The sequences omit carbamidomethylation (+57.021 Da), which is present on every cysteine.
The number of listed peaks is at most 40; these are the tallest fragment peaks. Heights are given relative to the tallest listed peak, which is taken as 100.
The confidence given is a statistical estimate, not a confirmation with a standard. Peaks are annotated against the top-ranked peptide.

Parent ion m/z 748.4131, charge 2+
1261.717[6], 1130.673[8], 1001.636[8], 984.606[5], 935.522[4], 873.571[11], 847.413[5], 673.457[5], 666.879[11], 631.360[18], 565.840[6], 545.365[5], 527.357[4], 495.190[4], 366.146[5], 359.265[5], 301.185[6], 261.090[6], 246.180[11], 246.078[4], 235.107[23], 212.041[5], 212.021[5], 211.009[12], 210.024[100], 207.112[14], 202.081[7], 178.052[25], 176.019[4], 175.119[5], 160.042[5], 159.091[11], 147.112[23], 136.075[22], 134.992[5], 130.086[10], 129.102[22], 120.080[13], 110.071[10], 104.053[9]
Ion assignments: y1 = 147.112 | y2 = 246.180 | y3 = 359.265 | y5 = 545.365 | y6 = 673.457 | y8 = 873.571 | y9 = 1001.636 | y10 = 1130.673 | y10++ = 565.840 | y11 = 1261.717 | y11++ = 631.360 | y12++ = 666.879 | b2 = 235.107 | b3 = 366.146 | b4 = 495.190 | y1-H2O = 129.102 | y1-NH3 = 130.086 | y5-H2O = 527.357 | y9-NH3 = 984.606 | a2 = 207.112 | int(ME) = 261.090 | Imm-M = 104.053 | Imm-Y = 136.075
Top candidate: YAMEQSIKSVLVK, near certain, 99%
Modifications: none | Formula: C67H114N16O20S | Monoisotopic mass: 1494.8116 Da | Precursor mass error: +0.0 ppm | Intensity explained: 51% | Bond coverage: 10 of 12 | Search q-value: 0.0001 | Order not fixed by the main ion series: S6-I7, S9-V10

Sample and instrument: The study covers Homo sapiens and Mus musculus. Proteins were proteolysed with trypsin. MS/MS acquired on Q Exactive.